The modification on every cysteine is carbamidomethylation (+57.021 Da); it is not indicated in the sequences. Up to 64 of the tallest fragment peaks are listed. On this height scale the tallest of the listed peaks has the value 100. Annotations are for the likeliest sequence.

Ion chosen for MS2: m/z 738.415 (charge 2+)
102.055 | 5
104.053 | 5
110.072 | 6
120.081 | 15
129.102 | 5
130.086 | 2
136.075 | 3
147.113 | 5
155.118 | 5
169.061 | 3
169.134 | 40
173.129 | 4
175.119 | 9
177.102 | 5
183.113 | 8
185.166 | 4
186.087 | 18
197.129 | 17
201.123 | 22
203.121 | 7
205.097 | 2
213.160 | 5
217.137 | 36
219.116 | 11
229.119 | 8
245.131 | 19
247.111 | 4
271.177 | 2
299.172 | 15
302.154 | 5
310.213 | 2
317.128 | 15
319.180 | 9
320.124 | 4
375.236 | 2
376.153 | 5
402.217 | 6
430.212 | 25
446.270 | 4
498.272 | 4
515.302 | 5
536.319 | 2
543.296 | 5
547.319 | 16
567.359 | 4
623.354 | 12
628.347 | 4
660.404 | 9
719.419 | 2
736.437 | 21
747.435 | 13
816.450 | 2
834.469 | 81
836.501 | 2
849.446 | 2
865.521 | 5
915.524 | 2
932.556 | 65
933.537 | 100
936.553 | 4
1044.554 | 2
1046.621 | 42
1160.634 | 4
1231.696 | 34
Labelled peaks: 104.05 is Imm-M, 173.13 is internal SI-CO, 175.12 is y1, 183.11 is internal SI-H2O, 185.17 is internal IV-CO, 186.09 is internal GQ, 201.12 is internal SI, 213.16 is internal IV, 217.14 is a2, 245.13 is b2, 271.18 is y2-NH3, 299.17 is internal GQI, 302.15 is b3, 317.13 is internal MGQ, 375.24 is y3, 402.22 is a4, 430.21 is b4, 446.27 is y4, 515.30 is y10-NH3++, 543.30 is b5, 547.32 is y5, 660.40 is y6, 747.44 is y7, 816.45 is y8-H2O, 834.47 is y8, 915.52 is y9-H2O, 933.54 is y9, 1046.62 is y10, 1231.70 is y12
Proposed sequence: LMGQIVSSITASLR (confidence 0.99)
Chemical formula: C63H114N18O20S
Calculated monoisotopic mass: 1474.8177 Da
Share of listed intensity explained: 63%
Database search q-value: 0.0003
Residues the ladder does not order: L1-M2, S12-L13

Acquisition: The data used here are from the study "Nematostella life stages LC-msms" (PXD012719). The sample under study is from Nematostella vectensis. Digest: trypsin. Acquisition instrument: Q Exactive. Note that fragments of known charge are reported as if singly charged.